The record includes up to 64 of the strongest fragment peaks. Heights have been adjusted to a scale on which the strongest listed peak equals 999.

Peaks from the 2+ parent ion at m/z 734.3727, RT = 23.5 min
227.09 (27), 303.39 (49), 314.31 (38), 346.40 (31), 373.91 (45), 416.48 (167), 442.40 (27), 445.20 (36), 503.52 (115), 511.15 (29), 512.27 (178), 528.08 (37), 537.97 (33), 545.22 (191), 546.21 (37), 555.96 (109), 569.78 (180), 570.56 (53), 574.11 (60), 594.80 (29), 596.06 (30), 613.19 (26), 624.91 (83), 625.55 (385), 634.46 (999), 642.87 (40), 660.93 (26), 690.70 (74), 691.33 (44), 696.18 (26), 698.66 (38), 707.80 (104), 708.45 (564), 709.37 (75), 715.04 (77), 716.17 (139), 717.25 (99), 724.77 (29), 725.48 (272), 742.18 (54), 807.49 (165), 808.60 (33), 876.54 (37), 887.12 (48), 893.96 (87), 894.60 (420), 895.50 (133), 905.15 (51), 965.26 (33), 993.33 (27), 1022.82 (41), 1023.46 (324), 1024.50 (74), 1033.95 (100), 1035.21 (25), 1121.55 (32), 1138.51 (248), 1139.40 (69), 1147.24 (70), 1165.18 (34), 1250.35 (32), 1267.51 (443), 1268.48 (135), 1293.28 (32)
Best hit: SIEDESVYELKR (0.99)
Mods: none; Elemental formula: C63H102N16O24; Calculated monoisotopic mass: 1466.7253 Da; Precursor error: +3.8 ppm; Share of listed intensity explained: 74%; Cleavages seen: 9 of 11; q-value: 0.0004; Source protein: 2-isopropylmalate synthase (leuA, A0A2T5IAV5); Protein positions: 386-397
Assigned peaks: {"303.39": "y_2", "416.48": "y_3", "445.20": "b_4", "503.52": "y_8-H2O++", "512.27": "y_8++", "545.22": "y_4", "555.96": "b_5-H2O", "569.78": "y_9++", "574.11": "b_5", "625.55": "y_10-H2O++", "634.46": "y_10++", "708.45": "y_5", "709.37": "y_5 isotope", "725.48": "prec-H2O++", "742.18": "b_7-H2O", "807.49": "y_6", "808.60": "y_6 isotope", "876.54": "y_7-H2O", "894.60": "y_7", "895.50": "y_7 isotope", "1023.46": "y_8", "1121.55": "y_9-NH3", "1138.51": "y_9", "1139.40": "y_9 isotope", "1267.51": "y_10", "1268.48": "y_10 isotope"}

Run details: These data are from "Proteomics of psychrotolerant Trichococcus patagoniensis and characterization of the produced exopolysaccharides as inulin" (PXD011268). Sample organism: Trichococcus patagoniensis. Cells lysed by French press; 40 µg protein run briefly on SDS gel, Coomassie stained, reduced and carbamidomethylated, cut into 4 slices, in-gel trypsin digestion; nanoLC–LTQ-Orbitrap XL MS/MS. The sample: strain: DSM 18806T; material: cells; treatment: growth at 0 °C; extract: French press lysate, in-gel tryptic digest; fraction: gel slice b. The protein sample was treated with trypsin for digestion. Precursor fragmentation: CID. Fragment m/z values are accurate only to about 0.5.